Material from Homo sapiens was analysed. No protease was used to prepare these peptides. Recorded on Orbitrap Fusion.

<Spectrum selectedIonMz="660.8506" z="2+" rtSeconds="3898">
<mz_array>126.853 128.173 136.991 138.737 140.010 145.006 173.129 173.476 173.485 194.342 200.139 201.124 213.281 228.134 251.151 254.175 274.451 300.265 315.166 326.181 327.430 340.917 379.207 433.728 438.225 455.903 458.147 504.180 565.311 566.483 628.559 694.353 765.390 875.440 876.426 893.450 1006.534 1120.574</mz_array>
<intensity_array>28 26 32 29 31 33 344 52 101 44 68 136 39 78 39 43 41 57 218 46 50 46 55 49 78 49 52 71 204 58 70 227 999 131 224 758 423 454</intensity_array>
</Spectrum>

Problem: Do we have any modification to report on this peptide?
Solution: No reportable modification.

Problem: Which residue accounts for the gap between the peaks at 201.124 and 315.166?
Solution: The spacing of 114.042 matches asparagine (N), whose residue mass is 114.043.

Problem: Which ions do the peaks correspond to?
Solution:
m/z 379.207: y3
m/z 565.311: y5
m/z 694.353: y6
m/z 765.390: y7
m/z 893.450: y8
m/z 1006.534: y9
m/z 1120.574: y10
m/z 201.124: b2
m/z 315.166: b3
m/z 875.440: y8-H2O
m/z 876.426: y8-NH3
m/z 438.225: y8-H2O++
m/z 173.129: a2
m/z 200.139: internal LN-CO
m/z 228.134: internal LN

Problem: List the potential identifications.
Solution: SLNLQAESVRGF
Chance of being right: 99%

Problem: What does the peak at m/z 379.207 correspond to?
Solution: The peak at m/z 379.207 is the ion y3, which here means the last 3 residues (RGF), charge 1+.

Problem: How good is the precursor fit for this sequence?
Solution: The expected m/z is 660.8490, making the error +2.5 ppm.

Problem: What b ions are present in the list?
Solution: b2 and b3.